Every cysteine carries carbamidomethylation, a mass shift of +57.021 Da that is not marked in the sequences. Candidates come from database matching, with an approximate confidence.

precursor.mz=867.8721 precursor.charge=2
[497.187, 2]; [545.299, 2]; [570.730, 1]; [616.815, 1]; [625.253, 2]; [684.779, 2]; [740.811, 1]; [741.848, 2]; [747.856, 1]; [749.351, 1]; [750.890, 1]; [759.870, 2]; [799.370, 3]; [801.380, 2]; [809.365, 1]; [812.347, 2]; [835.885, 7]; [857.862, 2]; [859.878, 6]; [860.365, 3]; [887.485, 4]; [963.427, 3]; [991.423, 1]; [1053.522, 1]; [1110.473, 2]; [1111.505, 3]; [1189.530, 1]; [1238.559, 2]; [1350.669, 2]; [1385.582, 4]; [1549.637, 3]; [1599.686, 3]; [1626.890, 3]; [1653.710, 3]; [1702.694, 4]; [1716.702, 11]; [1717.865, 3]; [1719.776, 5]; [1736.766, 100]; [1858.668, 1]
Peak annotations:
963.43 → y7
1238.56 → y9 +QF
1385.58 → y10 +M[Oxidation]
497.19 → b3 +WYM[Oxidation]
625.25 → b4 +Q
684.78 → y10-17^2
Leading candidate: WYM[Oxidation]QFDDDEK[hydroxyisobutyryl]QK
Match confidence: doubtful, 25%
Lower-ranked matches: WYM[Oxidation]QFDDDEKQK[hydroxyisobutyryl] [doubtful, 15%]
The site of the modification is ambiguous.
Neutral mass: 1733.730 Da

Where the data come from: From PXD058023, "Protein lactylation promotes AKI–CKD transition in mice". Derived from Mus musculus. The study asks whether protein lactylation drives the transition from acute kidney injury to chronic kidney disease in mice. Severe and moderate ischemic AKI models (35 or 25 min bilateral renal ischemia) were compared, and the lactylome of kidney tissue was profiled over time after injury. Recorded for this sample: material: kidney. Digestion of the proteins employed trypsin. These spectra were measured on timsTOF Pro. Fragment peaks have been charge-reduced to 1+ wherever their charge could be determined.